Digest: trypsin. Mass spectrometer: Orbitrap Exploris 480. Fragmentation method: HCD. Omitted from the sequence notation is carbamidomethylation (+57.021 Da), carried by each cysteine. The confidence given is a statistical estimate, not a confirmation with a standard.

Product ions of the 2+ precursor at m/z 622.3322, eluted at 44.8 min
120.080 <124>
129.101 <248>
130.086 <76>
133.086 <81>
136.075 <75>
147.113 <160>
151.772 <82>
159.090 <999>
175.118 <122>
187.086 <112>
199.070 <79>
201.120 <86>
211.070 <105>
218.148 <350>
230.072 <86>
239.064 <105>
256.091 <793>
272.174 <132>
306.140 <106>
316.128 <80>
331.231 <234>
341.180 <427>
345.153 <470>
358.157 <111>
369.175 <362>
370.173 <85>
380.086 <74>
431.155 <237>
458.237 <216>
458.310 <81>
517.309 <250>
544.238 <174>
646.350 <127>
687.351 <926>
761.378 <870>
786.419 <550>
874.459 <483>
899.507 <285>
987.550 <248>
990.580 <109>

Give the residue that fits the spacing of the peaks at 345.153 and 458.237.
A residue mass of 113.084, that of leucine or isoleucine (L/I), matches the observed gap of 113.084.

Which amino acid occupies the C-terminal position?
Arginine, R.

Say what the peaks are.
y1 +R 175.118, y6 687.351, y8 +LV 899.507, b3 +TGW 345.153, b4 +L 458.237, b8 786.419, immonium W 159.090

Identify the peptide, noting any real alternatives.
TGWLVGATPWR (0.98)

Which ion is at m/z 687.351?
The annotation at m/z 687.351 is y6, which stands for the last 6 residues (GATPWR), charge 1+.

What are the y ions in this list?
y1, y6 and y8.

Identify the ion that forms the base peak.
mz=159.090; ion=immonium W; description=the immonium ion of tryptophan